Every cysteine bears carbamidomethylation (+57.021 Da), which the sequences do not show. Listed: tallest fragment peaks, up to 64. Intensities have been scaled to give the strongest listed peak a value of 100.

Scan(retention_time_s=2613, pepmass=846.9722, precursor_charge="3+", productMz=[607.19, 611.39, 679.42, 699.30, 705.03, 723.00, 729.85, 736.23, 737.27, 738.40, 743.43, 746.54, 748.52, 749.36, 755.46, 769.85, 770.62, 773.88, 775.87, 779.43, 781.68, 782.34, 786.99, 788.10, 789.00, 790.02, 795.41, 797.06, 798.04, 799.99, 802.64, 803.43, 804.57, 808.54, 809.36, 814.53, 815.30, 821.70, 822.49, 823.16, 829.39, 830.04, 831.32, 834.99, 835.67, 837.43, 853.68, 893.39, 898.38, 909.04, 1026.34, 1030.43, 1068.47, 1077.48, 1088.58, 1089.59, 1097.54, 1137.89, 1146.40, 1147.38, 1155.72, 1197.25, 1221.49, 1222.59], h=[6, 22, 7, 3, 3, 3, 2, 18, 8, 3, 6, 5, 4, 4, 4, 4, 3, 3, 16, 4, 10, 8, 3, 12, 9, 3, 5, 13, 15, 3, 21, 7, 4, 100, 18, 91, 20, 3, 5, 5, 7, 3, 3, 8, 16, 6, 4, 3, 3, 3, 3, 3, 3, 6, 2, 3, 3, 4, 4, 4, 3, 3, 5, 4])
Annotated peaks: none made
Best match: unidentified
Observed mass: 2537.895 Da

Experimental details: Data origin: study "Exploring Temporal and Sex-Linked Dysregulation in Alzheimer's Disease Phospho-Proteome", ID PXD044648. The sample was obtained from Mus musculus. The sample: material: hippocampus; time: 9 months of age; extract: TiO2-enriched phosphopeptides. Proteolytic enzyme: trypsin. Peptides were fragmented with CID and the spectra were recorded on LTQ Orbitrap Elite. Fragment tolerance: 0.5 m/z.